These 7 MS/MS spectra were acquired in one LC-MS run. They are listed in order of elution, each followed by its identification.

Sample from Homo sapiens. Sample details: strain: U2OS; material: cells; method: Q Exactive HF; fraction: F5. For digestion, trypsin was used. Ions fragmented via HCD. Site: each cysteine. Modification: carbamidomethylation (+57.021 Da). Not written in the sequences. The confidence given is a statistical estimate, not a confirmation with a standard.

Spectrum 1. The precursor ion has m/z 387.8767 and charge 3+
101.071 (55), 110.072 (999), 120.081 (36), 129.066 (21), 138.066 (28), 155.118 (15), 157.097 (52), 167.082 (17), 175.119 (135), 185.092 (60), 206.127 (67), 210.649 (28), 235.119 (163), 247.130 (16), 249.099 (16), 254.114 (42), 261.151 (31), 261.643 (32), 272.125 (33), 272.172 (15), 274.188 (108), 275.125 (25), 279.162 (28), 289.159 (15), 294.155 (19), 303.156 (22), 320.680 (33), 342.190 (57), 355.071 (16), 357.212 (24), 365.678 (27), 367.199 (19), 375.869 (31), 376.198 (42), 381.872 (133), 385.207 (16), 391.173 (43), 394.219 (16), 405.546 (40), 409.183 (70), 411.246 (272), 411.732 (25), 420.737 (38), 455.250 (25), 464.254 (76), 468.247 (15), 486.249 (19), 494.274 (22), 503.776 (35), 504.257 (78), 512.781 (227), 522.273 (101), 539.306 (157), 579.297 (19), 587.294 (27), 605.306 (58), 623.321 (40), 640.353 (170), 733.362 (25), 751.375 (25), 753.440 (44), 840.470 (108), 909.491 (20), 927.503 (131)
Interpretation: HPSSLTQHVR (0.99)
Formula: C49H80N18O15 | Calculated mass: 1160.6051 Da | Matched intensity: 87% | From protein: Zinc finger protein 69 homolog B (ZFP69B, Q9UJL9) | Precursor neutral mass: 1160.608 Da
Peaks accounted for:
101.071 55 imm. Q
110.072 999 imm. H
120.081 36 unknown
129.066 21 unknown
138.066 28 unknown
155.118 15 unknown
157.097 52 PS-CO internal
167.082 17 PS-H2O internal
175.119 135 y1
185.092 60 PS internal
206.127 67 y3++
210.649 28 unknown
235.119 163 b2
247.130 16 unknown
249.099 16 unknown
254.114 42 PSS-H2O internal
261.151 31 unknown
261.643 32 y4-NH3++
272.125 33 PSS internal
272.172 15 unknown
274.188 108 y2
275.125 25 unknown
279.162 28 unknown
289.159 15 unknown
294.155 19 a3
303.156 22 b6-H2O++
320.680 33 y5++
342.190 57 y9+++
355.071 16 unknown
357.212 24 unknown
365.678 27 unknown
367.199 19 unknown
375.869 31 unknown
376.198 42 unknown
381.872 133 prec-H2O+++
385.207 16 PSSL internal
391.173 43 b4-H2O
394.219 16 y3-NH3
405.546 40 unknown
409.183 70 b4
411.246 272 y3
411.732 25 y7-H2O++
420.737 38 y7++
455.250 25 y8-H2O++
464.254 76 y8++
468.247 15 unknown
486.249 19 unknown
494.274 22 a5
503.776 35 y9-H2O++
504.257 78 b5-H2O
512.781 227 y9++
522.273 101 b5
539.306 157 y4
579.297 19 unknown
587.294 27 unknown
605.306 58 b6-H2O
623.321 40 b6
640.353 170 y5
733.362 25 b7-H2O
751.375 25 b7
753.440 44 y6
840.470 108 y7
909.491 20 y8-H2O
927.503 131 y8

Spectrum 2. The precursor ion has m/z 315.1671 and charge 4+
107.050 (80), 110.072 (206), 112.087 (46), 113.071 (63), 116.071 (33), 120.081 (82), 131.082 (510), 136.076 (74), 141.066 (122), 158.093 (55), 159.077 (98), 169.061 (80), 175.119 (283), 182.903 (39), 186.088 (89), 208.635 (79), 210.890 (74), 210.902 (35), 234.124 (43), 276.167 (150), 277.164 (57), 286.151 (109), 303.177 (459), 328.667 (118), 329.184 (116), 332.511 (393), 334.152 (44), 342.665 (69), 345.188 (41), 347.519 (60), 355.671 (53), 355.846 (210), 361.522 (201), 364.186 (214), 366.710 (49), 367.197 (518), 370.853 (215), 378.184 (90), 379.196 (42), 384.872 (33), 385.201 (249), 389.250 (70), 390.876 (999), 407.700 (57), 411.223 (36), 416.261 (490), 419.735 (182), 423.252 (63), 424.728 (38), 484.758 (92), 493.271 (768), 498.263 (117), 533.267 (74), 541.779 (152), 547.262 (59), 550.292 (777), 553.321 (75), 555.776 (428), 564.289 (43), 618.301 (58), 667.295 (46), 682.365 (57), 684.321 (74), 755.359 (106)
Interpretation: SANFREHIQR (0.99)
Formula: C53H84N20O16 | Calculated mass: 1256.6374 Da | Matched intensity: 63% | From protein: E3 ubiquitin-protein ligase RNF114 (RNF114, Q9Y508) | Precursor neutral mass: 1256.639 Da
Peaks accounted for:
107.050 80 unknown
110.072 206 imm. H
112.087 46 imm. R-NH3
113.071 63 unknown
116.071 33 unknown
120.081 82 imm. F
131.082 510 a2
136.076 74 unknown
141.066 122 b2-H2O
158.093 55 y1-NH3
159.077 98 b2
169.061 80 unknown
175.119 283 y1
182.903 39 unknown
186.088 89 AN internal
208.635 79 y3++
210.890 74 unknown
210.902 35 unknown
234.124 43 unknown
276.167 150 unknown
277.164 57 y4++
286.151 109 y2-NH3
303.177 459 y2
328.667 118 unknown
329.184 116 y7+++
332.511 393 unknown
334.152 44 unknown
342.665 69 unknown
345.188 41 unknown
347.519 60 unknown
355.671 53 unknown
355.846 210 unknown
361.522 201 unknown
364.186 214 unknown
366.710 49 unknown
367.197 518 y8+++
370.853 215 unknown
378.184 90 unknown
379.196 42 unknown
384.872 33 unknown
385.201 249 unknown
389.250 70 unknown
390.876 999 y9+++
407.700 57 unknown
411.223 36 y6-NH3++
416.261 490 y3
419.735 182 y6++
423.252 63 unknown
424.728 38 unknown
484.758 92 y7-NH3++
493.271 768 y7++
498.263 117 unknown
533.267 74 b9-H2O++
541.779 152 y8-NH3++
547.262 59 NFRE internal
550.292 777 y8++
553.321 75 y4
555.776 428 unknown
564.289 43 unknown
618.301 58 unknown
667.295 46 unknown
682.365 57 y5
684.321 74 unknown
755.359 106 unknown

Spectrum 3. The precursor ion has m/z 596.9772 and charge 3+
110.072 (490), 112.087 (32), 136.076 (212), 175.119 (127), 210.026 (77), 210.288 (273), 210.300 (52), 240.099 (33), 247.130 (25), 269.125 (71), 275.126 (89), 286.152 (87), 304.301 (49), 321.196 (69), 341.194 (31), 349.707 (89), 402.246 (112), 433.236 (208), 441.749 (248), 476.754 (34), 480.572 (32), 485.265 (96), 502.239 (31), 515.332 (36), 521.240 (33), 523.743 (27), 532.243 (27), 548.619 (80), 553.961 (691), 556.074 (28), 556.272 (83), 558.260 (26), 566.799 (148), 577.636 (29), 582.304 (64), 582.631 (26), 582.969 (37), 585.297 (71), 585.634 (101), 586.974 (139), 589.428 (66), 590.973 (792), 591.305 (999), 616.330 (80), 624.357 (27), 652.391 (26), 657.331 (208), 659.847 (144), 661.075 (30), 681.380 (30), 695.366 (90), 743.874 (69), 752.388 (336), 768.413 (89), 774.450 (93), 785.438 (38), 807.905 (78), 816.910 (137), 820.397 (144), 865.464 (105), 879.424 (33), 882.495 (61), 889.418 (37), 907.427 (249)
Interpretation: ERNASVYSPSGPVNRR (0.99)
Formula: C74H121N27O25 | Calculated mass: 1787.9027 Da | Matched intensity: 70% | From protein: E3 ubiquitin-protein ligase Topors (TOPORS, Q9NS56) | Precursor neutral mass: 1787.910 Da
Peaks accounted for:
110.072 490 unknown
112.087 32 imm. R-NH3
136.076 212 imm. Y
175.119 127 y1
210.026 77 unknown
210.288 273 unknown
210.300 52 unknown
240.099 33 unknown
247.130 25 unknown
269.125 71 b2-NH3
275.126 89 unknown
286.152 87 b2
304.301 49 unknown
321.196 69 y5++
341.194 31 y6-NH3++
349.707 89 y6++
402.246 112 unknown
433.236 208 y8-NH3++
441.749 248 y8++
476.754 34 y9-NH3++
480.572 32 unknown
485.265 96 y9++
502.239 31 unknown
515.332 36 unknown
521.240 33 unknown
523.743 27 unknown
532.243 27 unknown
548.619 80 unknown
553.961 691 y15+++
556.074 28 unknown
556.272 83 unknown
558.260 26 b5
566.799 148 y10++
577.636 29 unknown
582.304 64 unknown
582.631 26 unknown
582.969 37 unknown
585.297 71 unknown
585.634 101 unknown
586.974 139 unknown
589.428 66 unknown
590.973 792 prec-H2O+++
591.305 999 prec-NH3+++
616.330 80 y11++
624.357 27 y5-NH3
652.391 26 unknown
657.331 208 b6
659.847 144 y12++
661.075 30 unknown
681.380 30 y6-NH3
695.366 90 y13++
743.874 69 y14-NH3++
752.388 336 y14++
768.413 89 y7-NH3
774.450 93 unknown
785.438 38 y7
807.905 78 b15++
816.910 137 unknown
820.397 144 b7
865.464 105 y8-NH3
879.424 33 unknown
882.495 61 y8
889.418 37 b8-H2O
907.427 249 b8

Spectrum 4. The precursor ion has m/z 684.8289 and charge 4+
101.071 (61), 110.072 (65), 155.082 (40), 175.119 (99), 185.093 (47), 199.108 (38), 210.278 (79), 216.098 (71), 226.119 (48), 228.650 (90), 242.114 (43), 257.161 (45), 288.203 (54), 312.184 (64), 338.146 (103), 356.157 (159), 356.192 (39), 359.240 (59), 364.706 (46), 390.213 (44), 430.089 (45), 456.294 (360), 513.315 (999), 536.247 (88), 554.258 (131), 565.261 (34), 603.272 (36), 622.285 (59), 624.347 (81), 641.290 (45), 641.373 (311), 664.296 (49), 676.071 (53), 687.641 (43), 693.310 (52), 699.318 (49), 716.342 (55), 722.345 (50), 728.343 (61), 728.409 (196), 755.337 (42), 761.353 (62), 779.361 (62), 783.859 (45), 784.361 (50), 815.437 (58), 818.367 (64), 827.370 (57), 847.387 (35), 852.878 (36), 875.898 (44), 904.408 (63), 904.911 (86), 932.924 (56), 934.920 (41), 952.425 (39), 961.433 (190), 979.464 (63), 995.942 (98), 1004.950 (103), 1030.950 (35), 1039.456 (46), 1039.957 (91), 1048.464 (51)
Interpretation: GGGPSPTPGAPSPSHHGSAGGGGGSSQGPALR (0.90)
Formula: C112H174N40O41 | Calculated mass: 2735.2760 Da | Matched intensity: 82% | From protein: SH3 and multiple ankyrin repeat domains protein 1 (SHANK1, Q9Y566) | Precursor neutral mass: 2735.286 Da
Peaks accounted for:
101.071 61 imm. Q
110.072 65 imm. H
155.082 40 GP internal
175.119 99 y1
185.093 47 PS internal
199.108 38 PT internal
210.278 79 unknown
216.098 71 SQ internal
226.119 48 PGA internal
228.650 90 y4++
242.114 43 GPS internal
257.161 45 y5++
288.203 54 y2
312.184 64 unknown
338.146 103 b5-H2O
356.157 159 b5
356.192 39 y7-NH3++
359.240 59 y3
364.706 46 y7++
390.213 44 unknown
430.089 45 unknown
456.294 360 y4
513.315 999 y5
536.247 88 b7-H2O
554.258 131 b7
565.261 34 b20+++
603.272 36 b22+++
622.285 59 b23+++
624.347 81 y6-NH3
641.290 45 b24+++
641.373 311 y6
664.296 49 unknown
676.071 53 unknown
687.641 43 unknown
693.310 52 unknown
699.318 49 b26+++
716.342 55 unknown
722.345 50 unknown
728.343 61 unknown
728.409 196 y7
755.337 42 unknown
761.353 62 b10-H2O
779.361 62 unknown
783.859 45 unknown
784.361 50 unknown
815.437 58 y8
818.367 64 unknown
827.370 57 unknown
847.387 35 b20++
852.878 36 unknown
875.898 44 b21++
904.408 63 b22++
904.911 86 b22++ 13C
932.924 56 b23++
934.920 41 unknown
952.425 39 b24-H2O++
961.433 190 b24++
979.464 63 y22++
995.942 98 b25-H2O++
1004.950 103 b25++
1030.950 35 unknown
1039.456 46 b26-H2O++
1039.957 91 b26-H2O++ 13C
1048.464 51 b26++

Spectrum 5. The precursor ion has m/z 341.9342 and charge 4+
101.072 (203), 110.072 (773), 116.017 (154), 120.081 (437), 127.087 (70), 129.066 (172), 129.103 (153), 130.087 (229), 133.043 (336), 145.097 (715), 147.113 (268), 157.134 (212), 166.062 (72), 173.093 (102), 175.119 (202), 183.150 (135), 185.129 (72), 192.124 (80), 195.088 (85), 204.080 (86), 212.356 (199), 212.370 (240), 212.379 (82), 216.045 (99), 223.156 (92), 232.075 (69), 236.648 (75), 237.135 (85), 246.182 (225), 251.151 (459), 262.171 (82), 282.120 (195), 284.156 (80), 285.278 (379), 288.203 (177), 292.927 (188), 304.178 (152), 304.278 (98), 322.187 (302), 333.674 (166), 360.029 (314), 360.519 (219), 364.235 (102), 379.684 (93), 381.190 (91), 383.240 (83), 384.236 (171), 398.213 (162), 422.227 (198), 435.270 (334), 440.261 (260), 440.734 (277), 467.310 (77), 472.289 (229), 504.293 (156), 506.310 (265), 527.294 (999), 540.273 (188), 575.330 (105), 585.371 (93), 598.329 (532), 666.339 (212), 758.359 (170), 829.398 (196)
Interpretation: TALHLACASGHVK (0.99)
Formula: C58H97N19O17S | Calculated mass: 1363.7031 Da | Matched intensity: 60% | From protein: Putative ankyrin repeat domain-containing protein 20A5 (ANKRD20A5P, A0PJZ0) | Precursor neutral mass: 1363.708 Da
Peaks accounted for:
101.072 203 unknown
110.072 773 imm. H
116.017 154 unknown
120.081 437 unknown
127.087 70 unknown
129.066 172 unknown
129.103 153 y1-H2O
130.087 229 y1-NH3
133.043 336 imm. C(cam)
145.097 715 a2
147.113 268 y1
157.134 212 AL-CO internal
166.062 72 unknown
173.093 102 b2
175.119 202 unknown
183.150 135 unknown
185.129 72 AL internal
192.124 80 y3++
195.088 85 GH internal
204.080 86 AC-CO internal
212.356 199 unknown
212.370 240 unknown
212.379 82 unknown
216.045 99 unknown
223.156 92 LH-CO internal
232.075 69 AC internal
236.648 75 unknown
237.135 85 HV internal
246.182 225 y2
251.151 459 LH internal
262.171 82 unknown
282.120 195 SGH internal
284.156 80 unknown
285.278 379 unknown
288.203 177 unknown
292.927 188 unknown
304.178 152 b6++
304.278 98 unknown
322.187 302 ALH internal
333.674 166 unknown
360.029 314 unknown
360.519 219 y10+++
364.235 102 LHL internal
379.684 93 y7++
381.190 91 SGHV internal
383.240 83 y3
384.236 171 unknown
398.213 162 y11+++
422.227 198 unknown
435.270 334 ALHL internal
440.261 260 y4
440.734 277 unknown
467.310 77 unknown
472.289 229 unknown
504.293 156 unknown
506.310 265 unknown
527.294 999 y5
540.273 188 y10++
575.330 105 unknown
585.371 93 unknown
598.329 532 y6
666.339 212 unknown
758.359 170 y7
829.398 196 y8

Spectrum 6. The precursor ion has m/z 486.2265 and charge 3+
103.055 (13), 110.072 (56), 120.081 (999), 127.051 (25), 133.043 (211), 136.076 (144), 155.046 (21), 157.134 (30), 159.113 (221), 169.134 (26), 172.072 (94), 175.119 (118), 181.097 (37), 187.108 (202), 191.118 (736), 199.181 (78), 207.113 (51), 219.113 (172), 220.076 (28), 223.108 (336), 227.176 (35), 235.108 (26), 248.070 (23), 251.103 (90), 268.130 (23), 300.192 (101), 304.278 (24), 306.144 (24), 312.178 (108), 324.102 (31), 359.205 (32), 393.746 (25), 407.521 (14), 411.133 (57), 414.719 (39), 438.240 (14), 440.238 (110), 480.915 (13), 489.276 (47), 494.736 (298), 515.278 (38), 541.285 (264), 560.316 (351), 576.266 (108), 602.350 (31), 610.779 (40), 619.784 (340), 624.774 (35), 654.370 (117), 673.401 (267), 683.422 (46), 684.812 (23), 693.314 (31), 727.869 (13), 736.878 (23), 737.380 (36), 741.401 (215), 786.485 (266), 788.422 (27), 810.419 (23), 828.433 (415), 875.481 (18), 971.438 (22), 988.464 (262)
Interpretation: AFSYCSSLTQHR (0.99)
Formula: C62H93N19O20S | Calculated mass: 1455.6565 Da | Matched intensity: 71% | From protein: Zinc finger protein 184 (ZNF184, Q99676) | Precursor neutral mass: 1455.658 Da
Peaks accounted for:
103.055 13 unknown
110.072 56 imm. H
120.081 999 imm. F
127.051 25 unknown
133.043 211 imm. C(cam)
136.076 144 imm. Y
155.046 21 unknown
157.134 30 unknown
159.113 221 unknown
169.134 26 unknown
172.072 94 unknown
175.119 118 y1
181.097 37 unknown
187.108 202 unknown
191.118 736 a2
199.181 78 unknown
207.113 51 FS-CO internal
219.113 172 b2
220.076 28 CS-CO internal
223.108 336 SY-CO internal
227.176 35 unknown
235.108 26 FS internal
248.070 23 CS internal
251.103 90 SY internal
268.130 23 unknown
300.192 101 unknown
304.278 24 unknown
306.144 24 b3
312.178 108 y2
324.102 31 YC internal
359.205 32 unknown
393.746 25 unknown
407.521 14 unknown
411.133 57 SYC internal
414.719 39 y7++
438.240 14 unknown
440.238 110 y3
480.915 13 unknown
489.276 47 unknown
494.736 298 y8++
515.278 38 unknown
541.285 264 y4
560.316 351 unknown
576.266 108 y9++
602.350 31 unknown
610.779 40 y10-H2O++
619.784 340 y10++
624.774 35 unknown
654.370 117 y5
673.401 267 unknown
683.422 46 unknown
684.812 23 unknown
693.314 31 y11++
727.869 13 unknown
736.878 23 unknown
737.380 36 unknown
741.401 215 y6
786.485 266 unknown
788.422 27 unknown
810.419 23 y7-H2O
828.433 415 y7
875.481 18 unknown
971.438 22 y8-NH3
988.464 262 y8

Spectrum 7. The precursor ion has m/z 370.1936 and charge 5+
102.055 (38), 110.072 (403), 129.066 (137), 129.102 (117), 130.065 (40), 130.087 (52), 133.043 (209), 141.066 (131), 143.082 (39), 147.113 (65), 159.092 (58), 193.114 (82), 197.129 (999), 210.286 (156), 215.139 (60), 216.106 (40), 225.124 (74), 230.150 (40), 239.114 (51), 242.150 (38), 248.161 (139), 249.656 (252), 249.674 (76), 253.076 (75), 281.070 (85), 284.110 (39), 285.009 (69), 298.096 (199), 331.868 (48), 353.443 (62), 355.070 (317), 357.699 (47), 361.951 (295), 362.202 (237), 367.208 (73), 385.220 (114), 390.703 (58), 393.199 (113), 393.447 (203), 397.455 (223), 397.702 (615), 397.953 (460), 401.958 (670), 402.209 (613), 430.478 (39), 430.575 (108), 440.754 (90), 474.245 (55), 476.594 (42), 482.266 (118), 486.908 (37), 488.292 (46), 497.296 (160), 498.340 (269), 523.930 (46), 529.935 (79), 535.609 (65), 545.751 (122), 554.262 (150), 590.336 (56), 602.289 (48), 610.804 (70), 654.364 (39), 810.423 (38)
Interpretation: ELCHQWLRPEIHTK (0.99)
Formula: C82H127N25O22S | Calculated mass: 1845.9308 Da | Matched intensity: 26% | From protein: Zinc finger and SCAN domain-containing protein 31 (ZSCAN31, Q96LW9) | Precursor neutral mass: 1845.932 Da
Peaks accounted for:
102.055 38 a1
110.072 403 imm. H
129.066 137 unknown
129.102 117 y1-H2O
130.065 40 unknown
130.087 52 y1-NH3
133.043 209 imm. C(cam)
141.066 131 unknown
143.082 39 unknown
147.113 65 y1
159.092 58 imm. W
193.114 82 y3++
197.129 999 unknown
210.286 156 unknown
215.139 60 a2
216.106 40 unknown
225.124 74 b2-H2O
230.150 40 y2-H2O
239.114 51 unknown
242.150 38 unknown
248.161 139 y2
249.656 252 y4++
249.674 76 unknown
253.076 75 unknown
281.070 85 unknown
284.110 39 unknown
285.009 69 unknown
298.096 199 unknown
331.868 48 y8+++
353.443 62 unknown
355.070 317 unknown
357.699 47 unknown
361.951 295 unknown
362.202 237 unknown
367.208 73 y3-H2O
385.220 114 y3
390.703 58 unknown
393.199 113 unknown
393.447 203 unknown
397.455 223 unknown
397.702 615 unknown
397.953 460 unknown
401.958 670 unknown
402.209 613 unknown
430.478 39 unknown
430.575 108 unknown
440.754 90 y7++
474.245 55 unknown
476.594 42 unknown
482.266 118 y11+++
486.908 37 unknown
488.292 46 y8-H2O++
497.296 160 y8++
498.340 269 unknown
523.930 46 unknown
529.935 79 unknown
535.609 65 y12+++
545.751 122 unknown
554.262 150 unknown
590.336 56 y9++
602.289 48 b9-NH3++
610.804 70 b9++
654.364 39 y10++
810.423 38 unknown